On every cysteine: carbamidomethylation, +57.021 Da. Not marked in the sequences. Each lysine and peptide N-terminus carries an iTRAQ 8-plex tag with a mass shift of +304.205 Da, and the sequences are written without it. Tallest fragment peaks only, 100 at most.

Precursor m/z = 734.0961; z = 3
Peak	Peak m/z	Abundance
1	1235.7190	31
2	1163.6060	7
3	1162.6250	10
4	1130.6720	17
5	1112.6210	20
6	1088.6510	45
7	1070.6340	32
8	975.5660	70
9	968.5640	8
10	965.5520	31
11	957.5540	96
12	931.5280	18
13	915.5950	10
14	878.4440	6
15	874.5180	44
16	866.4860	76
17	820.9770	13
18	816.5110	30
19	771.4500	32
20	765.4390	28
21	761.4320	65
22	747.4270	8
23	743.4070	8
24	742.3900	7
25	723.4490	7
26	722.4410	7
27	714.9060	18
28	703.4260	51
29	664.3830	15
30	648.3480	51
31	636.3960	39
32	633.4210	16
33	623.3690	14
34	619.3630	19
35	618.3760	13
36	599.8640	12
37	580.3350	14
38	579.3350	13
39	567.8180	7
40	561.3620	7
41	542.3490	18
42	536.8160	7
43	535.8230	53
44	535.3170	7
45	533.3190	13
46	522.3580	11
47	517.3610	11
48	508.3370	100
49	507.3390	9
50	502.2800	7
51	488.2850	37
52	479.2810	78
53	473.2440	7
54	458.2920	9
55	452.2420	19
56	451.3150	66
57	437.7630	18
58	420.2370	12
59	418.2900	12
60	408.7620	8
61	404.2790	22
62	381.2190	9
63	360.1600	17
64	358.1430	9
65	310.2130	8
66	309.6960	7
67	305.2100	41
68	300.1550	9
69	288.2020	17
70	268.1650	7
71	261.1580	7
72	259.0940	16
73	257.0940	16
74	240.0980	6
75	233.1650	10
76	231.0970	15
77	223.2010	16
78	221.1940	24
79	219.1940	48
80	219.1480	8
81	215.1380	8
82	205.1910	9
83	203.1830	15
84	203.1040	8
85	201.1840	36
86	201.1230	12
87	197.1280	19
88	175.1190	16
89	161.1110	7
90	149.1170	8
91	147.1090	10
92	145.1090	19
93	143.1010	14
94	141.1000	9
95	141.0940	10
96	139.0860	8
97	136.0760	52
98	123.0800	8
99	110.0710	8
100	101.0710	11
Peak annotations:
451.3150	y1 +K
508.3370	y2 +G
636.3960	y3 +Q
765.4390	y4 +E
866.4860	y5 +T
965.5520	y6 +V
1112.6210	y7 +F
420.2370	b1 +D
533.3190	b2 +I
648.3480	b3 +D
761.4320	b4 +L
874.5180	b5 +L
975.5660	b6 +T
1088.6510	b7 +L
1235.7190	b8 +F
619.3630	y3-NH3
747.4270	y4-H2O
957.5540	b6-H2O
1070.6340	b7-H2O
101.0710	Imm-Q
305.2100	intact tag
Best candidate: DIDLLTLFVTEQGK
How sure: near certain
PTMs: only the fixed ones
Matched intensity: 42%
Bond coverage: 13 of 13
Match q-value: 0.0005
Observed mass: 2199.266 Da
Residues the ladder does not order: none

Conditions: The sample was taken from Phaeodactylum tricornutum. Recorded for this sample: material: cells. Proteolysis was carried out with trypsin. Run on LTQ Orbitrap Velos.